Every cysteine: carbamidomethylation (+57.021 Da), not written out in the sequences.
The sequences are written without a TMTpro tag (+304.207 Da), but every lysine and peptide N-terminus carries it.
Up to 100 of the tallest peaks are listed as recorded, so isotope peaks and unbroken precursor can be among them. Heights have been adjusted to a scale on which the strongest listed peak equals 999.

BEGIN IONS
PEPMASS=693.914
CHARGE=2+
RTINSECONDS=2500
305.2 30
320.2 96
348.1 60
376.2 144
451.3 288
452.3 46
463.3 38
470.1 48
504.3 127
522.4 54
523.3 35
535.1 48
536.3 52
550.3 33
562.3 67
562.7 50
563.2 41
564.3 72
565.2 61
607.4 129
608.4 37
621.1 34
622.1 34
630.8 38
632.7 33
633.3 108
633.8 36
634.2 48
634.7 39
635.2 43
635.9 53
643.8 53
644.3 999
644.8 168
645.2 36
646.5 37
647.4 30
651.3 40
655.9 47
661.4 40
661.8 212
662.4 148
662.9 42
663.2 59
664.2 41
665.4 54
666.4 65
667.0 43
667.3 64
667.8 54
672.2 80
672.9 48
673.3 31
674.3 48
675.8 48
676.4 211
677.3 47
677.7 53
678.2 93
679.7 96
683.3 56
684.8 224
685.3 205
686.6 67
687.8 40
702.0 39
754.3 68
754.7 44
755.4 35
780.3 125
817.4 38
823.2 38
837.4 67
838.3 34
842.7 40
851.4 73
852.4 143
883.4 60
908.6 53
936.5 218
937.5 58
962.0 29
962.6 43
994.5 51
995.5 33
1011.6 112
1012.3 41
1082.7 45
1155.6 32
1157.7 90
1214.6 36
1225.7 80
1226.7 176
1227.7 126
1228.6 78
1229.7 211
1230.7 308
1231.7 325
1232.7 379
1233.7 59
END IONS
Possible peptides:
  AQEFGVK [99%]
Modifications: only the fixed ones
Monoisotopic mass: 1385.8164 Da
Bond coverage: 6 of 6
Organism: Homo sapiens
Precursor neutral mass: 1385.813 Da
Annotated peaks:
* 348.1 = a1
* 376.2 = b1
* 451.3 = y1
* 452.3 = y1 M+1
* 504.3 = b2
* 550.3 = y2
* 607.4 = y3
* 608.4 = y3 M+1
* 633.3 = b3
* 684.8 = precursor-H2O++
* 780.3 = b4
* 837.4 = b5
* 838.3 = b5 M+1
* 883.4 = y5
* 936.5 = b6
* 937.5 = b6 M+1
* 994.5 = y6-NH3
* 995.5 = y6-NH3 M+1
* 1011.6 = y6

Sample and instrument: Sampled organism(s): Homo sapiens. Sample details: strain: Ramos; material: cells; extract: streptavidin enrichment of probe-labelled proteins (protein-directed ABPP); method: TMT multiplex, MS3, Orbitrap; multiplexed conditions: DMSO or competitors FWG-1A, FWG-1B, FWG-2A, FWG-2B (50 µM, 3 h) followed by alkyne probes FWG-3A, FWG-3B, FWG-4A, FWG-4B (10 µM, 1 h); fraction: 07. Enzyme: trypsin. Method used for fragmentation: CID. Fragment m/z values are accurate only to about 0.5.